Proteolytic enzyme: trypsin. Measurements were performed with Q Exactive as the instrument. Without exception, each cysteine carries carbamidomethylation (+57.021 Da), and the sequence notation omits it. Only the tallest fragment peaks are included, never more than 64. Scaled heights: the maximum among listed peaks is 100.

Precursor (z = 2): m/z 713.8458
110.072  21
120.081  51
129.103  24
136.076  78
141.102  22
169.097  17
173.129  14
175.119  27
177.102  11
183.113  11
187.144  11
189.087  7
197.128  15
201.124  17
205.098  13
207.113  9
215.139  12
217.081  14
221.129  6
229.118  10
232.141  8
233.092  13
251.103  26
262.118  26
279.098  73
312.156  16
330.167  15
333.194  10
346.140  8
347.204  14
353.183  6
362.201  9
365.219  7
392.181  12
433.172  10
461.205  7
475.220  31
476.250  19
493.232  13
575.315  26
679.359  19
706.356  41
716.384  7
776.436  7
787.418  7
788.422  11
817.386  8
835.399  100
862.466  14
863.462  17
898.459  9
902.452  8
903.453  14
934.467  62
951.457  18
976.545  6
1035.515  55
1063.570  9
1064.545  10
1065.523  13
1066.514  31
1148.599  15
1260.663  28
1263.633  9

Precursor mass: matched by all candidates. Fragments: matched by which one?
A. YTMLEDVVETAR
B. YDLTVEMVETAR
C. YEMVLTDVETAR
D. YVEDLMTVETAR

B, which is YDLTVEMVETAR. b and y ions that find a matching peak: 6 for A, 14 for B, 6 for C and 8 for D.

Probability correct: 99%
Fragment matches: 835.399 y7+, 136.076 Y immonium, 279.098 b2+, 934.467 y8+, 1035.515 y9+, 706.356 y6+, 475.220 b4-H2O+, 175.119 y1+, 575.315 y5+, 251.103 a2+, 476.250 y4+, 951.457 b8+, 201.124 internal TV, 312.156 internal DLT-H2O, 197.128 internal LT-H2O, 330.167 internal DLT, 1148.599 y10+, 347.204 y3+, 173.129 internal TV-CO, 493.232 b4+, 215.139 internal LT, 392.181 b3+, 183.113 internal TV-H2O, 187.144 internal LT-CO, 229.118 internal DL, 1263.633 y11+, 817.386 y7-H2O+, 461.205 internal TVEM